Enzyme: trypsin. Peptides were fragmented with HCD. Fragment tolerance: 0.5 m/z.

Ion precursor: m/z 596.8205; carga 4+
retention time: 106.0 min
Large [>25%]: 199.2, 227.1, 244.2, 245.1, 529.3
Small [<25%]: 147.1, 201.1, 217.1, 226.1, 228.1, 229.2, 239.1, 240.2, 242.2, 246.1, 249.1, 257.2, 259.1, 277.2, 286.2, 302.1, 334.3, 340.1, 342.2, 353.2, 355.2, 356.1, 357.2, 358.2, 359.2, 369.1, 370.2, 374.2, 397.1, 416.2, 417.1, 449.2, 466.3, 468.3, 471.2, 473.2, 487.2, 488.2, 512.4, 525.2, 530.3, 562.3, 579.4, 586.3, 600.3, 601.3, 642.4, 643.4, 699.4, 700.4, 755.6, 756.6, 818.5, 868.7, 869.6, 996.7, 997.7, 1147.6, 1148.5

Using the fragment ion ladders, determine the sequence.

Precursor (4+) at m/z 596.8205: neutral mass 2383.253 Da.

Starting from water plus a proton (19.018), the y series reads from the C-terminus:
y1 147.1: +128.1 = K/Q
y2 244.2: +97.1 = P
y4 416.2: +172.0 = maybe A + T, or D + G; order not shown
y5 529.3: +113.1 = L/I
y6 642.4: +113.1 = L/I
y7 755.6: +113.2 = L/I
y8 868.7: +113.1 = L/I
y9 996.7: +128.0 = K/Q
Going from the last y ion to the whole peptide (MH+): 1387.6 = a gap of unknown composition

b fragments, read from the N-terminus, starting with one proton (1.007):
b2 227.1: +226.1 = maybe E + P, or L/I + L/I; order not shown
b3 342.2: +115.1 = D
b4 471.2: +129.0 = E
b5 600.3: +129.1 = E
b6 699.4: +99.1 = V
b? 1147.6: +448.2 = a gap of unknown composition

Across the two ladders, b 1147.6 to the complement of y 996.7: 241.0 = maybe K/Q + L/I; order not shown

Putting the steps together: <226.1>DEEV<448.2><241.0>(K/Q)LLLL<172.0>P(K/Q). This is not a full sequence. Leu and Ile weigh the same, so both are written L.

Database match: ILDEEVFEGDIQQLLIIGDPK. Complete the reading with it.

IL accounts for the 226.1 gap (calc. 226.168).
FEGD accounts for the 448.2 gap (calc. 448.159).
IQ accounts for the 241.0 gap (calc. 241.143).
GD accounts for the 172.0 gap (calc. 172.048).
The peptide's calculated mass is 2383.252 Da.

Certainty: very strong, 99%
Labelled peaks:
* 147.1 = y(1)
* 244.2 = y(2)
* 416.2 = y(4)
* 529.3 = y(5)
* 642.4 = y(6)
* 755.6 = y(7)
* 868.7 = y(8)
* 996.7 = y(9)
* 227.1 = b(2)
* 342.2 = b(3)
* 471.2 = b(4)
* 600.3 = b(5)
* 699.4 = b(6)
* 1147.6 = b(10)
* 226.1 = y(2)-H2O
* 199.2 = a(2)
* 818.5 = a(7)
* 417.1 = y(4) isotope
* 530.3 = y(5) isotope
* 601.3 = b(5) isotope
* 643.4 = y(6) isotope
* 756.6 = y(7) isotope
* 997.7 = y(9) isotope
* 1148.5 = b(10) isotope